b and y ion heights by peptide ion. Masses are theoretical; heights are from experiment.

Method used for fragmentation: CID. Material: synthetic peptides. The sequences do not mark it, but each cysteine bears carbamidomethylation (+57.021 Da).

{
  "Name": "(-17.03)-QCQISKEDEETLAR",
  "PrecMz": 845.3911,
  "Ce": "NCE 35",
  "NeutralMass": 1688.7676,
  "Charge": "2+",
  "peakList": [[246.1561, 2, "y2"], [272.0699, 14, "b2"], [359.2401, 4, "y3"], [400.1285, 59, "b3"], [460.2878, 21, "y4"], [486.7082, 3, "b8²⁺"], [513.2126, 13, "b4"], [545.7724, 3, "y9²⁺"], [589.3304, 35, "y5"], [600.2446, 14, "b5"], [645.8304, 6, "y11²⁺"], [666.2747, 1, "b11²⁺"], [709.8597, 5, "y12²⁺"], [718.3730, 54, "y6"], [728.3396, 1, "b6"], [789.8751, 1, "y13²⁺"], [833.4000, 37, "y7"], [857.3822, 8, "b7"], [962.4425, 87, "y8"], [972.4091, 25, "b8"], [1090.5375, 45, "y9"], [1101.4517, 5, "b9"], [1177.5696, 100, "y10"], [1230.4943, 3, "b10"], [1290.6536, 9, "y11"]]
}

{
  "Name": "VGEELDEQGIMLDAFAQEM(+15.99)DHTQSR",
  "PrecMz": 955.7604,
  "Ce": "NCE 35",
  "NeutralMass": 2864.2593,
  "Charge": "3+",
  "peakList": [[286.1397, 2, "b3"], [314.6617, 2, "y5²⁺"], [372.1752, 2, "y6²⁺"], [415.1823, 9, "b4"], [491.2572, 4, "y4"], [510.2142, 2, "y8²⁺"], [528.2664, 6, "b5"], [609.7620, 3, "y10²⁺"], [628.3162, 6, "y5"], [643.2933, 10, "b6"], [683.2962, 6, "y11²⁺"], [718.8148, 9, "y12²⁺"], [743.3431, 3, "y6"], [772.3359, 6, "b7"], [776.3282, 13, "y13²⁺"], [832.8703, 18, "y14²⁺"], [898.3906, 55, "y15²⁺"], [900.3945, 18, "b8"], [983.4433, 71, "y17²⁺"], [1019.4211, 5, "y8"], [1047.4725, 33, "y18²⁺"], [1070.5000, 12, "b10"], [1111.9939, 43, "y19²⁺"], [1147.4796, 3, "y9"], [1169.5073, 100, "y20²⁺"], [1201.5405, 4, "b11"], [1218.5167, 8, "y10"], [1226.0494, 49, "y21²⁺"], [1238.5358, 2, "b22²⁺"], [1290.5707, 27, "y22²⁺"], [1302.5651, 2, "b23²⁺"], [1314.6246, 2, "b12"], [1346.0811, 1, "b24²⁺"], [1355.0920, 2, "y23²⁺"], [1365.5852, 3, "y11"], [1383.6027, 5, "y24²⁺"], [1429.6515, 3, "b13"], [1436.6223, 3, "y12"], [1500.6886, 2, "b14"], [1551.6493, 1, "y13"]]
}

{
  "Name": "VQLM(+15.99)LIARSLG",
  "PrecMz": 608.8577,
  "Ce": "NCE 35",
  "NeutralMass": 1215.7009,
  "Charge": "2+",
  "peakList": [[189.1234, 2, "y2"], [228.1343, 12, "b2"], [276.1554, 4, "y3"], [341.2183, 4, "b3"], [432.2565, 17, "y4"], [471.2837, 33, "b8²⁺"], [488.2537, 6, "b4"], [495.2943, 10, "y9²⁺"], [503.2936, 17, "y5"], [514.7997, 100, "b9²⁺"], [559.3235, 6, "y10²⁺"], [571.3417, 100, "b10²⁺"], [601.3378, 25, "b5"], [616.3777, 13, "y6"], [714.4219, 15, "b6"], [729.4617, 10, "y7"], [785.4590, 12, "b7"], [876.4971, 6, "y8"], [941.5601, 15, "b8"], [989.5812, 19, "y9"], [1028.5922, 19, "b9"]]
}

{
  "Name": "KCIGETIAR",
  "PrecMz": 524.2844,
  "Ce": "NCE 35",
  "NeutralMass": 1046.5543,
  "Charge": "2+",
  "peakList": [[175.1190, 3, "y1"], [246.1561, 10, "y2"], [289.1329, 8, "b2"], [359.2401, 2, "y3"], [380.2216, 1, "y7²⁺"], [401.7100, 2, "b7²⁺"], [402.2169, 7, "b3"], [459.2384, 2, "b4"], [460.2878, 29, "y4"], [588.2810, 4, "b5"], [589.3304, 6, "y5"], [646.3519, 54, "y6"], [759.4359, 53, "y7"], [802.4128, 3, "b7"], [873.4499, 5, "b8"], [919.4666, 100, "y8"]]
}

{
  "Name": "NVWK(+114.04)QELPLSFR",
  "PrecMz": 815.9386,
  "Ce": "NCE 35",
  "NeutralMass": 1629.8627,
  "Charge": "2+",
  "peakList": [[322.1874, 4, "y2"], [400.1979, 6, "b3"], [409.2194, 9, "y3"], [522.3035, 2, "y4"], [616.3433, 8, "y9²⁺"], [619.3562, 100, "y5"], [642.3358, 7, "b4"], [709.3830, 71, "y10²⁺"], [732.4403, 22, "y6"], [758.9172, 25, "y11²⁺"], [770.3944, 5, "b5"], [861.4828, 20, "y7"], [899.4370, 9, "b6"], [989.5414, 37, "y8"], [1012.5211, 37, "b7"], [1109.5739, 2, "b8"], [1222.6578, 7, "b9"], [1231.6793, 15, "y9"], [1309.6899, 4, "b10"], [1417.7587, 4, "y10"], [1456.7583, 4, "b11"]]
}

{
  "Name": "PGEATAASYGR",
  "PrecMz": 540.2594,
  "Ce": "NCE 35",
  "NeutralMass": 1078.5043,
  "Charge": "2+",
  "peakList": [[155.0815, 5, "b2"], [175.1190, 2, "y1"], [232.1404, 6, "y2"], [284.1241, 38, "b3"], [355.1612, 55, "b4"], [395.2037, 19, "y3"], [456.2089, 16, "b5"], [463.2223, 1, "y9²⁺"], [482.2358, 53, "y4"], [491.7331, 4, "y10²⁺"], [527.2460, 17, "b6"], [553.2729, 87, "y5"], [598.2831, 14, "b7"], [624.3100, 92, "y6"], [685.3151, 4, "b8"], [725.3577, 100, "y7"], [796.3948, 54, "y8"], [848.3785, 2, "b9"], [905.4000, 1, "b10"], [925.4374, 24, "y9"], [982.4589, 33, "y10"]]
}